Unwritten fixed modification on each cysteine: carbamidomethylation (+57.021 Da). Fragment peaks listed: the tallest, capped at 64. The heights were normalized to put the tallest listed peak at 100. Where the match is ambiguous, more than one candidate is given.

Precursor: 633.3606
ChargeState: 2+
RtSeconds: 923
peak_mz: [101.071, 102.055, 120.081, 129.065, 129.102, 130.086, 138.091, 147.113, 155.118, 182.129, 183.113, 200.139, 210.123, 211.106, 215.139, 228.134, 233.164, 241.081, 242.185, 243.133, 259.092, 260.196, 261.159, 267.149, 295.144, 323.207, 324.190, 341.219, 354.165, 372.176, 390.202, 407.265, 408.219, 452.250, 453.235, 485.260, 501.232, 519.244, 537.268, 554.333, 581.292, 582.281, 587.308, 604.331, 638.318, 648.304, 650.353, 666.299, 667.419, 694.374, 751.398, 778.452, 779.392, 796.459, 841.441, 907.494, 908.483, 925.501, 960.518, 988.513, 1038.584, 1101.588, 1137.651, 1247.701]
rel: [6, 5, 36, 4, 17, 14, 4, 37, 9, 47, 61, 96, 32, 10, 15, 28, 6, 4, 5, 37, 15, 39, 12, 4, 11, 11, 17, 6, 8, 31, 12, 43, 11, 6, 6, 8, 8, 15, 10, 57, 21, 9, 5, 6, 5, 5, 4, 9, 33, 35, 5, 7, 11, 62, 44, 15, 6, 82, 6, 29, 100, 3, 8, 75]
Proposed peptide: QVLEEIFFLK [0.99]
Formula: C62H96N12O16; Intensity explained: 80%; Measured neutral mass: 1264.707 Da; Residues the ladder does not order: none
Assignments: 147.113: y1 | 260.196: y2 | 407.265: y3 | 554.333: y4 | 667.419: y5 | 796.459: y6 | 925.501: y7 | 1038.584: y8 | 1137.651: y9 | 228.134: b2 | 341.219: b3 | 129.102: y1-H2O | 130.086: y1-NH3 | 242.185: y2-H2O | 778.452: y6-H2O | 907.494: y7-H2O | 908.483: y7-NH3 | 210.123: b2-H2O | 211.106: b2-NH3 | 323.207: b3-H2O | 324.190: b3-NH3 | 452.250: b4-H2O | 453.235: b4-NH3 | 581.292: b5-H2O | 582.281: b5-NH3 | 694.374: b6-H2O | 841.441: b7-H2O | 988.513: b8-H2O | 1101.588: b9-H2O | 101.071: a1 | 200.139: a2 | 215.139: int. LE-CO | 233.164: int. IF-CO | 241.081: int. EE-H2O | 243.133: int. LE | 259.092: int. EE | 261.159: int. IF | 267.149: int. FF-CO | 295.144: int. FF | 354.165: int. LEE-H2O | 372.176: int. LEE | 390.202: int. EIF | 485.260: int. LEEI | 519.244: int. EEIF | 537.268: int. EIFF | 102.055: immonium E | 120.081: immonium F

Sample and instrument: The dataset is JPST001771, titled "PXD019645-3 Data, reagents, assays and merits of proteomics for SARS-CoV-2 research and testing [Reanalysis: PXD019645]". Recorded for this sample: material: cells. Protein digestion was performed with trypsin. The data come from Orbitrap Fusion Lumos.